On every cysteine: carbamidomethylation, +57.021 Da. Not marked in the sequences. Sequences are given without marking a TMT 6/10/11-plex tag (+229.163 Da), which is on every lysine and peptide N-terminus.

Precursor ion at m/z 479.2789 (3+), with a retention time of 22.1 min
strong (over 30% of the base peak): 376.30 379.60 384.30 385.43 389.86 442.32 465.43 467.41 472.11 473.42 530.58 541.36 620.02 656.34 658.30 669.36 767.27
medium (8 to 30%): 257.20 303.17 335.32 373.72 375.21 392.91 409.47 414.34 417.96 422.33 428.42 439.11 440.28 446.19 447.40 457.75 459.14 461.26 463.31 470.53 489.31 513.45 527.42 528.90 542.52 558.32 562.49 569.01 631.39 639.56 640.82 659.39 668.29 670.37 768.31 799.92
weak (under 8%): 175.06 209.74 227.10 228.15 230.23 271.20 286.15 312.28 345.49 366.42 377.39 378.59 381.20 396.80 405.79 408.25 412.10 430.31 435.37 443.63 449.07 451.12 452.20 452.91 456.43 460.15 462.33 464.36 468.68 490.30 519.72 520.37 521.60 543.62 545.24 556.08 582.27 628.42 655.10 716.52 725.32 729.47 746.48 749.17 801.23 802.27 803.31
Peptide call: IVVQPETQHR
Conf.: secure, 99%
Other possibilities: none close
Matched intensity: 24%
Backbone bonds with an ion: 4 of 9
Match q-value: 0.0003
Protein match: Nuclear factor of activated T-cells 5 (NFAT5, O94916)
Labelled peaks:
175.06,y1
312.28,y2
384.30,y6^2
414.34,a2
442.32,b2
473.42,parent-H2O^3
513.45,a3
541.36,y4 or b3
631.39,b9^2
669.36,b4
767.27,y6
768.31,y6 M+1

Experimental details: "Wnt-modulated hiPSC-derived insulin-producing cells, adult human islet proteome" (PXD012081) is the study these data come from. Sample source (organism): Homo sapiens. Conditions of this sample: run type: fraction series; material: hiPSC-derived pancreatic endocrine cells and adult pancreatic islets (mixed in TMT pool); extract: basic pH reversed-phase peptide fraction. Proteins were subjected to digestion with trypsin. The mass spectrometer used was Orbitrap Fusion, with CID as the fragmentation method. Fragments were measured at unit resolution, so match them within 0.5 m/z.